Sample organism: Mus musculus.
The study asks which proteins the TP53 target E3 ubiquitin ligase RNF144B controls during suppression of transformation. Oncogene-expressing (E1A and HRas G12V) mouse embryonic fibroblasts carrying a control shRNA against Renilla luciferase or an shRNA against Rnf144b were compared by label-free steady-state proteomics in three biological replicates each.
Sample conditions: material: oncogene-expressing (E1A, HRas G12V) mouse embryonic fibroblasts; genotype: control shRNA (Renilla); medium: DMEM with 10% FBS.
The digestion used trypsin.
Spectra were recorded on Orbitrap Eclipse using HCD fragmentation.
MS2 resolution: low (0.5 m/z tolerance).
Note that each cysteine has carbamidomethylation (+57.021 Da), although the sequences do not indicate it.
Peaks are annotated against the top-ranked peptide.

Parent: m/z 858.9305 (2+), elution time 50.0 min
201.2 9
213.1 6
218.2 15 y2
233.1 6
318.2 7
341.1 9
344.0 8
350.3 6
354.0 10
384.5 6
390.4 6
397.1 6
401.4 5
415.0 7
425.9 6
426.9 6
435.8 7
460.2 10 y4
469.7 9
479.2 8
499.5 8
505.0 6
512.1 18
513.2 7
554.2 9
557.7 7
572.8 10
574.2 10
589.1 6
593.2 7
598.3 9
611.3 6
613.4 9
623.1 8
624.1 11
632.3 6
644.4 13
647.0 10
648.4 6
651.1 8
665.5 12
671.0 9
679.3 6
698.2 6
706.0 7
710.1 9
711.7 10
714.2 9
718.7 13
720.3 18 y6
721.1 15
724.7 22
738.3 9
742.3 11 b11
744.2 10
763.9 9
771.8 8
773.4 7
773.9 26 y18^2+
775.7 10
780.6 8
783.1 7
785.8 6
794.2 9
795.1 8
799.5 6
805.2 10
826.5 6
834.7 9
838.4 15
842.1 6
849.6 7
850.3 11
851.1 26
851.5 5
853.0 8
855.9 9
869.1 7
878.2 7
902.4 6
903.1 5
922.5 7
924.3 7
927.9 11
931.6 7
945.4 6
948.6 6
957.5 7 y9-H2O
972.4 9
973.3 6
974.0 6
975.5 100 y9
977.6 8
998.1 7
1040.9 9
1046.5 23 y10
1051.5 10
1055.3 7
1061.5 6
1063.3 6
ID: GLGGSGGAGGAPGTPYELAK
Certainty: confident, 99%
Other candidates: -
Mods: none
Calculated mass: 1715.8479 Da
Precursor mass error: -0.8 ppm
Intensity explained: 21%
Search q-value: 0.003
Protein match: Proline-rich protein 12 (Prr12, E9PYL2)
Protein positions: 670-689
Measured neutral mass: 1715.846 Da
Residues whose order the peaks leave open: G1-L2, G3-G10, P12-T14, P15-Y16, E17-L18, A19-K20